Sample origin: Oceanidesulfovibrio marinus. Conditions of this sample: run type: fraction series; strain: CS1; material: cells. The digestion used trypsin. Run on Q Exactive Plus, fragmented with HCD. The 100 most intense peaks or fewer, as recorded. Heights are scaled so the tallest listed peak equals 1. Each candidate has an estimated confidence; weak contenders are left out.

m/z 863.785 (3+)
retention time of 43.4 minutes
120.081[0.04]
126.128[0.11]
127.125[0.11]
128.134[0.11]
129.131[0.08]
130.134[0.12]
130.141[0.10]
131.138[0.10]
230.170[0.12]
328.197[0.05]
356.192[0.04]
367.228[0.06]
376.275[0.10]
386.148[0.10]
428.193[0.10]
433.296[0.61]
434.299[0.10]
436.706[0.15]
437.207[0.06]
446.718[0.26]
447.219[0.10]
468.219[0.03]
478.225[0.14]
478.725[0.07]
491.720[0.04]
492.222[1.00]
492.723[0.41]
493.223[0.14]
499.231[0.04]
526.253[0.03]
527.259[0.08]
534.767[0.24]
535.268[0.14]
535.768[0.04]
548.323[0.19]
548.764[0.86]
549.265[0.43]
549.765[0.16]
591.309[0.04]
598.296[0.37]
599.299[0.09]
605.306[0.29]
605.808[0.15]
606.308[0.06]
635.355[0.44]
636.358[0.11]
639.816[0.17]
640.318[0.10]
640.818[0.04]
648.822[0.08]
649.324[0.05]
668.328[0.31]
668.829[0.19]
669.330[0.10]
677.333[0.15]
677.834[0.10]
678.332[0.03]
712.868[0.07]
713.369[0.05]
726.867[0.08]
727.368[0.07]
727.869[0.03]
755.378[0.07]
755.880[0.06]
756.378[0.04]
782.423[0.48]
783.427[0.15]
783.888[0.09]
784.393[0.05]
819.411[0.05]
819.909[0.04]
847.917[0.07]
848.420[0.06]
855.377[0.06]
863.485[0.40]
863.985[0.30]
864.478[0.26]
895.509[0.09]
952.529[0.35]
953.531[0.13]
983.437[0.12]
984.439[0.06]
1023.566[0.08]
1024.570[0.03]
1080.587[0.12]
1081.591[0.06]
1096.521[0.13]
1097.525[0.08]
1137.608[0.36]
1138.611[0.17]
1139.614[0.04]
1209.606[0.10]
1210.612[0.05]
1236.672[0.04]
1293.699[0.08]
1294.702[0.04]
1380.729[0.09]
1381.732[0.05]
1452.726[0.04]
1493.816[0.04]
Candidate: (+229.16)-HC(+57.02)APC(+57.02)QILSGVGGAGLFSDGK(+229.16)
Assignment confidence: 99%
Elemental formula: C106[13C]8H183N29[15N]2O33S2
Theoretical neutral mass: 2588.3245 Da
Bonds covered: 19 of 20
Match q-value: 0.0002
Stretches of unproven order: P4-C5
Labelled peaks: {"120.081": "immonium F", "126.128": "reporter ion", "127.125": "reporter ion", "128.134": "reporter ion", "129.131": "reporter ion", "130.134": "reporter ion", "130.141": "reporter ion", "131.138": "reporter ion", "230.170": "intact tag", "367.228": "b1", "376.275": "y1", "386.148": "int PC(+57.02)Q", "428.193": "b5^2", "433.296": "y2", "434.299": "y2+i", "492.222": "b6^2", "492.723": "b6^2+i", "493.223": "b6^2+2i", "499.231": "int PC(+57.02)QI", "527.259": "b2", "548.323": "y3", "548.764": "b7^2", "549.265": "b7^2+i", "549.765": "b7^2+2i", "598.296": "b3", "599.299": "b3+i", "605.306": "b8^2", "605.808": "b8^2+i", "606.308": "b8^2+2i", "635.355": "y4", "636.358": "y4+i", "639.816": "b9-18^2", "640.318": "b9-18^2+i", "640.818": "b9-18^2+2i", "648.822": "b9^2", "649.324": "b9^2+i", "668.328": "b10-18^2", "668.829": "b10-18^2+i", "669.330": "b10-18^2+2i", "677.333": "b10^2", "677.834": "b10^2+i", "678.332": "b10^2+2i", "726.867": "b11^2", "727.368": "b11^2+i", "727.869": "b11^2+2i", "755.378": "b12^2", "755.880": "b12^2+i", "756.378": "b12^2+2i", "782.423": "y5", "783.427": "y5+i", "783.888": "b13^2", "784.393": "b13^2+i", "819.411": "b14^2", "819.909": "b14^2+i", "847.917": "b15^2", "848.420": "b15^2+i", "855.377": "b5", "895.509": "y6", "952.529": "y7", "953.531": "y7+i", "983.437": "b6", "984.439": "b6+i", "1023.566": "y8", "1024.570": "y8+i", "1080.587": "y9", "1081.591": "y9+i", "1096.521": "b7", "1097.525": "b7+i", "1137.608": "y10", "1138.611": "y10+i", "1139.614": "y10+2i", "1209.606": "b8", "1210.612": "b8+i", "1236.672": "y11", "1293.699": "y12", "1294.702": "y12+i", "1380.729": "y13", "1381.732": "y13+i", "1452.726": "b11", "1493.816": "y14"}